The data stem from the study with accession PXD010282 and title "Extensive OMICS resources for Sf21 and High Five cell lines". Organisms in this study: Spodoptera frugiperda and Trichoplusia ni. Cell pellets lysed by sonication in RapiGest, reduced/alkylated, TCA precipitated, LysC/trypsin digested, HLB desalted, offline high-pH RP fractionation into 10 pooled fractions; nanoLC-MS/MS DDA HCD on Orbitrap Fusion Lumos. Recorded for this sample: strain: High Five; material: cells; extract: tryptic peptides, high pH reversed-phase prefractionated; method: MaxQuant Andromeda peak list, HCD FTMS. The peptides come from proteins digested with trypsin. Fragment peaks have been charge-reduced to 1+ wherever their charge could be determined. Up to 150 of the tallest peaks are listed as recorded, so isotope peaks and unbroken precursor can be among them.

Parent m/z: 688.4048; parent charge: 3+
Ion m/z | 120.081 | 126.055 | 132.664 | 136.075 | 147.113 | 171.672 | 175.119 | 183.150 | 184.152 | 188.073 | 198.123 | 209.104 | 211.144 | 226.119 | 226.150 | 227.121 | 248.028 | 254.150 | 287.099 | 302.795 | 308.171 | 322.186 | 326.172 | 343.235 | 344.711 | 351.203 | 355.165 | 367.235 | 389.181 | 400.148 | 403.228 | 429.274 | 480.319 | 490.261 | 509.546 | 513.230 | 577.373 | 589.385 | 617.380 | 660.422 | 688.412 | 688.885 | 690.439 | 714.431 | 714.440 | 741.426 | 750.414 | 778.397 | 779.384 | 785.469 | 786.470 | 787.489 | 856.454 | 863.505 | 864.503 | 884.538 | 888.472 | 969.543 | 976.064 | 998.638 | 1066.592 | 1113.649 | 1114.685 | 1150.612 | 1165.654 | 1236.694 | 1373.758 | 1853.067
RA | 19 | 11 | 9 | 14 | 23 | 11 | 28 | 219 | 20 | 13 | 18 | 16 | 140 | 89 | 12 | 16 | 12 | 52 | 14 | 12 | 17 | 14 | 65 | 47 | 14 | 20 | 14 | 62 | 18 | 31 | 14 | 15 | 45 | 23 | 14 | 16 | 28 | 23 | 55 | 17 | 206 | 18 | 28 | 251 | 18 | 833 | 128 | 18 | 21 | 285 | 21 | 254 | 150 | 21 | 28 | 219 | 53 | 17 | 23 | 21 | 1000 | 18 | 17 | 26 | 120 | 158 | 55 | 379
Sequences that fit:
#1 LPPGVLLHAVPIDPQLVER - 99%
Modified residues: none | Monoisotopic mass: 2062.1939 Da | Precursor mass error: -0.6 ppm | Bonds covered: 11 of 18 | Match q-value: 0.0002 | Order taken from the database: L1-P2, P3-L6, P14-L16, V17-E18
Peaks accounted for: y1 at 175.119 | a2 at 183.150 | a2+i at 184.152 | internal-PQ-CO at 198.123 | internal-HA at 209.104 | b2 at 211.144 | internal-PQ at 226.119 | internal-PQ+i at 227.121 | internal-PGV at 254.150 | internal-HAV at 308.171 | internal-LHA at 322.186 | internal-PID at 326.172 | internal-PPGV at 351.203 | internal-PGVL at 367.235 | y3 at 403.228 | internal-PGVLL at 480.319 | b6 at 577.373 | internal-PGVLLH at 617.380 | y6 at 741.426 | y7 at 856.454 | y8 at 969.543 | y9 at 1066.592 | y10 at 1165.654 | y11 at 1236.694 | y12 at 1373.758 | y17 at 1853.067